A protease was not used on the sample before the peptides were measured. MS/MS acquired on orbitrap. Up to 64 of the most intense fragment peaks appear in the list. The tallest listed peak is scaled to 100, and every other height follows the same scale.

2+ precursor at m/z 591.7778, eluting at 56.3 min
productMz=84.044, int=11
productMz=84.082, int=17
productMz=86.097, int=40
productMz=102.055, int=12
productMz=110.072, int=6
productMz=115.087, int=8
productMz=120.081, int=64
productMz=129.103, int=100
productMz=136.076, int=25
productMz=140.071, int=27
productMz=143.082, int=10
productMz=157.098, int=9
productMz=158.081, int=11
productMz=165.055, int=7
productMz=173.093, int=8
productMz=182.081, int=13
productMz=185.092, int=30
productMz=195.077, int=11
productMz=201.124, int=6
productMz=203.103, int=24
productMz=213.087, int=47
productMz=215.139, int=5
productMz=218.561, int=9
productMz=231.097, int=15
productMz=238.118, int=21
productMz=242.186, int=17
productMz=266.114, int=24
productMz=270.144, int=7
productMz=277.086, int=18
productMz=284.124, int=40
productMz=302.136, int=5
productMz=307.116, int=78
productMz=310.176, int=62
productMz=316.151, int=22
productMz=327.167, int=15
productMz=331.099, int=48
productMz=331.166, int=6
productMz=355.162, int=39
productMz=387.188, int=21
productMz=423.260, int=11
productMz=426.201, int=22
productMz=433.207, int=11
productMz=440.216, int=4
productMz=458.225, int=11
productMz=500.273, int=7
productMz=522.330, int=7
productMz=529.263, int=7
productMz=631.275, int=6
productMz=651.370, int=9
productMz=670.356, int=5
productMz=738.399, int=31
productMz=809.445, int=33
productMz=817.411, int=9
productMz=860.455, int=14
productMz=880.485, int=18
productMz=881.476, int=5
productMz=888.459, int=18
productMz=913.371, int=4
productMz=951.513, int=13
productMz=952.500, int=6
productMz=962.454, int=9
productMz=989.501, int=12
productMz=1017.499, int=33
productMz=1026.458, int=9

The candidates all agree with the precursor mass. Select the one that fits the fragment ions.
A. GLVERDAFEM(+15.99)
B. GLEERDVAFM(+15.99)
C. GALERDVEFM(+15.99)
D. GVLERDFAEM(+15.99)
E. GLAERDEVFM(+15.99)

GVLERDFAEM(+15.99) (D). Matches (b and y ions) = 4 for A, 1 for B, 1 for C, 7 for D and 1 for E.

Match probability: 99%
Fragment ions: y7 at 913.37 | y8 at 1026.46 | b2 at 157.10 | b6 at 670.36 | b7 at 817.41 | b8 at 888.46 | b9 at 1017.50 | y2-H2O at 277.09 | y8-CH4SO at 962.45 | b6-NH3++ at 327.17 | a2 at 129.10 | a3 at 242.19 | a9 at 989.50 | immonium E-H2O at 84.04 | immonium L/I at 86.10 | immonium E at 102.06 | immonium F at 120.08
Looks chimeric with: ETAAASEVIKY (2+, m/z 591.31): y1 at 182.08 | b2 at 231.10 | b3 at 302.14 | y2 at 310.18 | y3 at 423.26 | y4 at 522.33 | y5 at 651.37 | y6 at 738.40 | y7 at 809.45 | y9 at 951.51